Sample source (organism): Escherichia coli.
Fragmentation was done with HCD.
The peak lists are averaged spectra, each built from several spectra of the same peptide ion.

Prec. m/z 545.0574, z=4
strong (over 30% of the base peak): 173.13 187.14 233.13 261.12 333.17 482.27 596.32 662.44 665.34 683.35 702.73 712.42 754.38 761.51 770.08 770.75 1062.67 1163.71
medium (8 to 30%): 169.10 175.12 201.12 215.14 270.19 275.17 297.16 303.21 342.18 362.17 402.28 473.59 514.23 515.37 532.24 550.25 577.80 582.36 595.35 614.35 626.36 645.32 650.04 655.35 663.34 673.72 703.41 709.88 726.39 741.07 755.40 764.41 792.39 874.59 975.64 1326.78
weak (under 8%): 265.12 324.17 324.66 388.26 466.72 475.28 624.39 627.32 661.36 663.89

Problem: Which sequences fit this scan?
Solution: RLPDNSAPYTSTIVFLVRK - firm

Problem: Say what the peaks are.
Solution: 169.10 -> int. AP; 175.12 -> b_3-18^2; 187.14 -> int. TI-28; 215.14 -> int. TI; 233.13 -> b_4-17^2; 261.12 -> int. PY; 265.12 -> int. YT; 270.19 -> b_2; 303.21 -> y_2; 333.17 -> b_6-18^2; 342.18 -> b_6^2; 362.17 -> int. PYT; 402.28 -> y_3; 475.28 -> y_12^3; 482.27 -> b_4; 515.37 -> y_4; 550.25 -> int. PYTST; 582.36 -> y_10^2; 596.32 -> b_5; 655.35 -> a_6; 662.44 -> y_5; 663.34 -> int. PYTSTI; 663.89 -> y_11^2; 665.34 -> b_6-18; 683.35 -> b_6; 703.41 -> y_12-18^2; 712.42 -> y_12^2; 726.39 -> a_7; 754.38 -> b_7; 755.40 -> b_7 iso1; 874.59 -> y_7; 975.64 -> y_8; 1062.67 -> y_9; 1163.71 -> y_10; 1326.78 -> y_11

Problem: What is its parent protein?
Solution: Sulfate-binding protein (sbp, P0AG78), residues 104 to 122.

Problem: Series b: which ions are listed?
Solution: b2, b4, b5, b6 and b7.

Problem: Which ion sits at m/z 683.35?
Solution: Peak m/z 683.35 -> b_6: the first 6 residues (RLPDNS), charge 1+.